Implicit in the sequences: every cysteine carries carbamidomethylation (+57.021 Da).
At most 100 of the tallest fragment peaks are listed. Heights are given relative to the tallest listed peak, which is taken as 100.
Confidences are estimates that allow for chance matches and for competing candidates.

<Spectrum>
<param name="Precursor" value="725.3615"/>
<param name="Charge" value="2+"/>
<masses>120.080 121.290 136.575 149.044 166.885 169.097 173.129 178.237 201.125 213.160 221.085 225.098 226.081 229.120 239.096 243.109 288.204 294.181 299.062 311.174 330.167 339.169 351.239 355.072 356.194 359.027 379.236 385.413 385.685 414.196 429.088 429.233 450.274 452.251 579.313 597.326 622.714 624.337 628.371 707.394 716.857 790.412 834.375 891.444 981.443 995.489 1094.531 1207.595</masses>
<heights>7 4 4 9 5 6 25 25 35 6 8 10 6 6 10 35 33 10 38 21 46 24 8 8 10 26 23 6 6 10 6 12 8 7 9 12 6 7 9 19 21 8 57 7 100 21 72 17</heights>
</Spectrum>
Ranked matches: {"QNILFGQDMDLR": "90%"}
Elemental formula: C62H100N18O20S | Calculated monoisotopic mass: 1448.7082 Da | Precursor mass error: +0.2 ppm | Share of listed intensity explained: 51% | Observed mass: 1448.708 Da | Order not shown by the fragments: Q1-N2, G6-D10, L11-R12
Peak labels:
- imm(F), 120.08
- internal DL-CO, 201.13
- b2-H2O, 225.10
- b2-NH3, 226.08
- internal DL, 229.12
- b2, 243.11
- y2, 288.20
- b3-NH3, 339.17
- b3, 356.19
- b4-NH3, 452.25
- precursor-NH3^2+, 716.86
- y7, 834.38
- y8, 981.44
- y9, 1094.53
- y10, 1207.60

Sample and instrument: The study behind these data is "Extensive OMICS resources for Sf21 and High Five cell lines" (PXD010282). Species listed for the study: Spodoptera frugiperda and Trichoplusia ni. Sample details: strain: High Five; material: cells; extract: tryptic peptides, high pH reversed-phase prefractionated; method: MaxQuant Andromeda peak list, HCD FTMS. Digest: trypsin. Where isotope peaks gave a fragment's charge, it was converted to its singly charged m/z.